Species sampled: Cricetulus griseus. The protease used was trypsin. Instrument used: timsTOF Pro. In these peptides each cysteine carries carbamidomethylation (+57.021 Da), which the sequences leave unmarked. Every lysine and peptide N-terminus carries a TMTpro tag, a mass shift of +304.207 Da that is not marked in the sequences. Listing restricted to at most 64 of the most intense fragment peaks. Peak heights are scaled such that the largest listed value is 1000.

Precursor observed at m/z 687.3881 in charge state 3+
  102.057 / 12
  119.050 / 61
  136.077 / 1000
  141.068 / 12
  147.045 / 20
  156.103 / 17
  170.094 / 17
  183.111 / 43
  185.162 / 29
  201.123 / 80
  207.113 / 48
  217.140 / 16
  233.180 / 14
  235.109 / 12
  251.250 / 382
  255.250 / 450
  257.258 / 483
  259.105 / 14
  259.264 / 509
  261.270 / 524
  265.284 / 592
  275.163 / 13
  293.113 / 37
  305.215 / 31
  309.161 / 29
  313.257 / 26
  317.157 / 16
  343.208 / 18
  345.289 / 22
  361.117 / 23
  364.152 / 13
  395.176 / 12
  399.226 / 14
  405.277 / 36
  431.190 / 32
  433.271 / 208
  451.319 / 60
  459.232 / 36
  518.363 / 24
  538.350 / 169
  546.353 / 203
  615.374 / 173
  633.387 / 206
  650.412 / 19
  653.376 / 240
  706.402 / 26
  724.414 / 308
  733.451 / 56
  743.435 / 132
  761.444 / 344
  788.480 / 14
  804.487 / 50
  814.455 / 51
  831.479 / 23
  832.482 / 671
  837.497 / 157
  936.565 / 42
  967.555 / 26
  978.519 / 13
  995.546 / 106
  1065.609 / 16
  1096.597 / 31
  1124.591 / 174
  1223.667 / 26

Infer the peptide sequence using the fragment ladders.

The precursor appears at m/z 687.3881 with charge 3+; its neutral mass is 2059.142 Da.

y series | from C-terminus | start H2O + H+ (19.018):
y1 451.319: +432.301 = K(+304.21)
y2 538.350: +87.031 = S
y3 653.376: +115.026 = D
y4 724.414: +71.038 = A
y5 837.497: +113.083 = L/I
y6 936.565: +99.068 = V
y7 1065.609: +129.044 = E
Last y ion to MH+: 994.54 = an open gap

b ladder from the N-terminus, baseline proton = 1.007:
b1 433.271: +432.264 = Q with the terminal +304.21
b2 546.353: +113.082 = L/I
b3 633.387: +87.034 = S
b4 761.444: +128.057 = Q
b5 832.482: +71.038 = A
b6 995.546: +163.064 = Y
b7 1124.591: +129.045 = E

The peptide that matches is QISQAYEVLADSK, with a calculated mass of 2059.145 Da. The mass differences alone cannot distinguish L from I.

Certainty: 99%
Peak assignments:
mz,ion
136.077,Y immonium
832.482,b(5)
761.444,b(4)
724.414,y(4)
653.376,y(3)
433.271,b(1)
633.387,b(3)
546.353,b(2)
1124.591,b(7)
615.374,b(3)-H2O
538.350,y(2)
837.497,y(5)
743.435,b(4)-H2O
995.546,b(6)
201.123,internal IS
451.319,y(1)
733.451,a(4)
804.487,a(5)
207.113,internal AY-CO
183.111,internal IS-H2O
936.565,y(6)
293.113,internal YE
405.277,a(1)
305.215,intact tag
1096.597,a(7)
706.402,y(4)-H2O
967.555,a(6)
518.363,a(2)
1065.609,y(7)
364.152,internal AYE
978.519,b(6)-NH3
235.109,internal AY